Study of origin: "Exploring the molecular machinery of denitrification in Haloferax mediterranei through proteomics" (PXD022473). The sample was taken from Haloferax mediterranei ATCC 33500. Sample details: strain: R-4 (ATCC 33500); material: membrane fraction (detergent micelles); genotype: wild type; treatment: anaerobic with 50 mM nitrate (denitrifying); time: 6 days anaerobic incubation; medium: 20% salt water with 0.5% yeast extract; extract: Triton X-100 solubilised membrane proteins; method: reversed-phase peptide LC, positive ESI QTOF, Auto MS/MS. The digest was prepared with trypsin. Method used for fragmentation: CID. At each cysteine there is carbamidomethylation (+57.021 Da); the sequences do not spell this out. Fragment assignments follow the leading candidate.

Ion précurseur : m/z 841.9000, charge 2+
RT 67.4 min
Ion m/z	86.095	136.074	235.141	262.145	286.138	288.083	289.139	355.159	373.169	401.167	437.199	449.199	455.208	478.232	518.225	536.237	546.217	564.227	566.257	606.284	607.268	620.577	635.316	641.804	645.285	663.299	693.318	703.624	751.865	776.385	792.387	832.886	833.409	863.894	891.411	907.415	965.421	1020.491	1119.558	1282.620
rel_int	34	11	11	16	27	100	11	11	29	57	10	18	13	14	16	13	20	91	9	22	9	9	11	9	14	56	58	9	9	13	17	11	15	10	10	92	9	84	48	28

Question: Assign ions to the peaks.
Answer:
  86.10 L/I immonium
  136.07 Y immonium
  286.14 internal DGL
  288.08 b3
  401.17 b4
  478.23 y4
  536.24 a5
  546.22 b5-18
  564.23 b5
  606.28 y5
  645.29 b6-18
  663.30 b6
  693.32 y6
  776.39 b7
  792.39 y7
  832.89 prec-18(2+)
  891.41 b8
  907.42 y8
  1020.49 y9
  1119.56 y10
  1282.62 y11

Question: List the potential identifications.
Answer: DDGLYVLDVSQTDSR
Estimated confidence: confident, 99%

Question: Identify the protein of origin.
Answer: Small ribosomal subunit protein uS2 (rps2P, I3R899), residues 104 to 118.